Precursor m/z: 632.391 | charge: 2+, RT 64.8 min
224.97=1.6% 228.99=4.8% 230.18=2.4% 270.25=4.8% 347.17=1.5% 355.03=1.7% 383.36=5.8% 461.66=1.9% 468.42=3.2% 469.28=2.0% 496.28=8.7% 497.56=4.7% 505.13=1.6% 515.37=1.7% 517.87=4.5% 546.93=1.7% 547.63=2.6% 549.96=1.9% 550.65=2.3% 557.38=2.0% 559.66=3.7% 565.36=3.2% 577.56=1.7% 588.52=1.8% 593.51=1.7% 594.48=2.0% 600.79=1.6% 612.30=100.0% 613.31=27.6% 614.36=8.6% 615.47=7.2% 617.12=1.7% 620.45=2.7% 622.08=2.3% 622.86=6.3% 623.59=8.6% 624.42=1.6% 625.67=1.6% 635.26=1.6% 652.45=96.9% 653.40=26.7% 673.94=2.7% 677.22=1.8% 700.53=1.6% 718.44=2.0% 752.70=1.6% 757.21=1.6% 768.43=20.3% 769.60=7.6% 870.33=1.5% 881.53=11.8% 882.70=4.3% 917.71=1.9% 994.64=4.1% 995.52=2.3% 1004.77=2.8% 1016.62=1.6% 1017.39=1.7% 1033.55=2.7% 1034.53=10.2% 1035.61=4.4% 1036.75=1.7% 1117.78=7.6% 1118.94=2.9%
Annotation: [(270.25, "b3"), (383.36, "b4"), (468.42, "a5"), (496.28, "b5"), (547.63, "y10++"), (594.48, "y6-H2O"), (612.30, "y6"), (613.31, "y6 13C"), (623.59, "precursor-H2O++"), (652.45, "b6"), (653.40, "b6 13C"), (768.43, "y7"), (769.60, "y7 13C"), (881.53, "y8"), (882.70, "y8 13C"), (994.64, "y9"), (995.52, "y9 13C"), (1004.77, "b10"), (1117.78, "b11"), (1118.94, "b11 13C")]
Top candidate: GLVLLRPPASLQ
Match probability: 99%
Could also be: nothing close
Molecular formula: C58H102N16O15; Calculated monoisotopic mass: 1262.7711 Da; Cleavages seen: 7 of 11; Protein's organism: Homo sapiens; Cleavage: one end was not made by the enzyme; Order taken from the database: G1-L2, P7-S10

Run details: Organism(s): Homo sapiens. Protease used: trypsin. Instrument and fragmentation method: LTQ Orbitrap Velos, CID. Fragment tolerance: 0.5 m/z.